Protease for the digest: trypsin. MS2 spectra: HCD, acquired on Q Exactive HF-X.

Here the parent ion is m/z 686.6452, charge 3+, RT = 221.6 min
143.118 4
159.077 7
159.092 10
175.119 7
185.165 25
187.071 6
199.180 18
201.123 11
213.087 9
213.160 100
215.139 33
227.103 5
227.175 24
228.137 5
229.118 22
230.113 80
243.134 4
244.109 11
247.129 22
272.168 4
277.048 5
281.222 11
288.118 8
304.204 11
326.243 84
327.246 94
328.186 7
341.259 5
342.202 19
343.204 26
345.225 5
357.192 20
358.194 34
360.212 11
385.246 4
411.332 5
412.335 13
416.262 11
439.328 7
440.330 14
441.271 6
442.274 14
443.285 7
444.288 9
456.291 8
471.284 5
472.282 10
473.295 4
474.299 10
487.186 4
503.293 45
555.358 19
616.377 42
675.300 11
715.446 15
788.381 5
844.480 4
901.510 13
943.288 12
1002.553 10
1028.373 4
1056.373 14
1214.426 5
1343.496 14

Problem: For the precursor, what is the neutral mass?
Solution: 2056.914 Da [(m/z − 1.00728) × 3].

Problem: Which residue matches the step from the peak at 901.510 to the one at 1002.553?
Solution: The step is 101.043; threonine (T) has residue mass 101.048 and matches it.

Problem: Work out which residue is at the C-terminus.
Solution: The residue is arginine (R).

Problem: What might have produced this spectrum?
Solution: C[Carboxymethyl]DSC[Carboxymethyl]RDFITGEVISALGR (prob. 0.99)

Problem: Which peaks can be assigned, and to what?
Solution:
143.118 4 n/a
159.077 7 n/a
159.092 10 n/a
175.119 7 y1
185.165 25 n/a
187.071 6 n/a
199.180 18 n/a
201.123 11 n/a
213.087 9 n/a
213.160 100 n/a
215.139 33 n/a
227.103 5 n/a
227.175 24 n/a
228.137 5 n/a
229.118 22 n/a
230.113 80 n/a
243.134 4 n/a
244.109 11 n/a
247.129 22 n/a
272.168 4 n/a
277.048 5 b2
281.222 11 n/a
288.118 8 n/a
304.204 11 n/a
326.243 84 n/a
327.246 94 n/a
328.186 7 n/a
341.259 5 n/a
342.202 19 n/a
343.204 26 n/a
345.225 5 y3
357.192 20 n/a
358.194 34 n/a
360.212 11 n/a
385.246 4 n/a
411.332 5 n/a
412.335 13 n/a
416.262 11 y4
439.328 7 n/a
440.330 14 n/a
441.271 6 n/a
442.274 14 n/a
443.285 7 n/a
444.288 9 n/a
456.291 8 n/a
471.284 5 n/a
472.282 10 n/a
473.295 4 n/a
474.299 10 n/a
487.186 4 n/a
503.293 45 y5
555.358 19 n/a
616.377 42 y6
675.300 11 n/a
715.446 15 y7
788.381 5 n/a
844.480 4 y8
901.510 13 y9
943.288 12 b7
1002.553 10 y10
1028.373 4 a8
1056.373 14 b8
1214.426 5 n/a
1343.496 14 b11

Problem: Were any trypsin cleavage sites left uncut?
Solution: 1 in total, after R5.

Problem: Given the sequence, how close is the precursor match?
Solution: theoretical_mz=686.6471; error=-2.7 ppm.

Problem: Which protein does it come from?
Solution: Actin-binding LIM protein 3 (Ablim3, Q69ZX8, Mus musculus), residues 82 to 99; it is shared, with other genes numbering 1.